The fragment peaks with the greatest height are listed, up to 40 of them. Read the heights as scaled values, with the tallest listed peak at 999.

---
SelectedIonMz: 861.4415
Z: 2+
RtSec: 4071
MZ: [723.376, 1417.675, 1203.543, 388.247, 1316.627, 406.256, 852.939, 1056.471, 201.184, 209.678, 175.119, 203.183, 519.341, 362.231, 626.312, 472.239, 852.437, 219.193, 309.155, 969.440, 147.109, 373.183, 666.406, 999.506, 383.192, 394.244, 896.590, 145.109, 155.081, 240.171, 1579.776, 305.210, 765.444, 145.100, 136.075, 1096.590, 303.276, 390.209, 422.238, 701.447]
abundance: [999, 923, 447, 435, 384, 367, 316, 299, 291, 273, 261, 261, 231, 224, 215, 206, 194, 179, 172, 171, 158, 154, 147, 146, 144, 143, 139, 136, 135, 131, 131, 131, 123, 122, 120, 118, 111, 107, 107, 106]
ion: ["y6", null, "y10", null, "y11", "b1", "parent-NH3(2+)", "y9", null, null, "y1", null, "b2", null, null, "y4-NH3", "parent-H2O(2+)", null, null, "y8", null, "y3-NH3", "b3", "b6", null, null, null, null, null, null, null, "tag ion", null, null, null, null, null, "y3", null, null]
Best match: (itraq8)-TIFSMDSFVNTR (prob. 99%)
Mods: an iTRAQ 8-plex tag on the N-terminus; Precursor mass error: -4.4 ppm; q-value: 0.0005; Measured neutral mass: 1720.868 Da; Residues whose order the peaks leave open: M5-D6, S7-V9, N10-T11

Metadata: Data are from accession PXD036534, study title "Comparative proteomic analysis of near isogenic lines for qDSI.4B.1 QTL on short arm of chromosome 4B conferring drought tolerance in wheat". The sample material stems from Triticum aestivum. Conditions of this sample: strain: near-isogenic line pair qDSI.4B.1-8; material: flag leaf; time: 7 days after anthesis; fraction: 8. Protein digestion was performed with trypsin. Run on Q Exactive HF.